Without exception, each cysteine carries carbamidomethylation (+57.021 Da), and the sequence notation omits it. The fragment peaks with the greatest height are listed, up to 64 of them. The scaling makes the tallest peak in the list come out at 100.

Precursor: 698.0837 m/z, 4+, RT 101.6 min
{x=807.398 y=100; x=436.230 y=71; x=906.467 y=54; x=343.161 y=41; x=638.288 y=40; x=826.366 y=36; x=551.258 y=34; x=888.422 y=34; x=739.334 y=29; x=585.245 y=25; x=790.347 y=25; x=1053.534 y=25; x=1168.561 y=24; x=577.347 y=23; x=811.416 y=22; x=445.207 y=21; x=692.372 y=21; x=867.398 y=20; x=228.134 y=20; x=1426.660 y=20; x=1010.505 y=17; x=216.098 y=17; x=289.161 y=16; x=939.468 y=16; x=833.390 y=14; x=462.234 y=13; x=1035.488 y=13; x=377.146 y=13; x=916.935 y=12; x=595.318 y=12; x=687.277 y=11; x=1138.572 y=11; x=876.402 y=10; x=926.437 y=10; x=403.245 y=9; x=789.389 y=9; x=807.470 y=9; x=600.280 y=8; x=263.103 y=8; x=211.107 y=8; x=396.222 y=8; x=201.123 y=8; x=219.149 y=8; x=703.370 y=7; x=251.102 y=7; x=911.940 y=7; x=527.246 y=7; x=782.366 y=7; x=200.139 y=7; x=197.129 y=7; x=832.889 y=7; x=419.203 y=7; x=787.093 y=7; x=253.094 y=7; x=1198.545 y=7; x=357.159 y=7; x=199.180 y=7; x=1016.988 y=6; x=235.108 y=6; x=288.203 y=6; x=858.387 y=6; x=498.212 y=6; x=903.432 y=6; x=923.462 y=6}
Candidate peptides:
- FVRPSADDFYLDHTSVLSTSDFGGR: 0.99
Formula: C124H181N33O41
Precursor error: -1.3 ppm
Matched intensity: 37%
Cleavages seen: 14 of 24
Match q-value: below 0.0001
Order not fixed by the main ion series: F1-R3, P4-D8, L11-D12, V16-L17, G23-R25
Labelled peaks:
436.23: y4
638.29: y6
826.37: y8
551.26: y5
888.42: b8
739.33: y7
867.40: b15-H2O++
1426.66: b12
289.16: y3
1035.49: b9
377.15: internal-DFGG
916.94: b16-H2O++
876.40: b15++
403.25: b3
219.15: a2
782.37: b13++
832.89: b14++
419.20: y4-NH3
1198.55: b10
1016.99: b18-H2O++

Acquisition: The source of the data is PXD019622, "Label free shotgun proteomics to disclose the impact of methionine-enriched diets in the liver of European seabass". Sample from Dicentrarchus labrax. Sample conditions: material: liver; time: 85 days of feeding. Digestion enzyme: trypsin. Measurements were performed with Q Exactive as the instrument.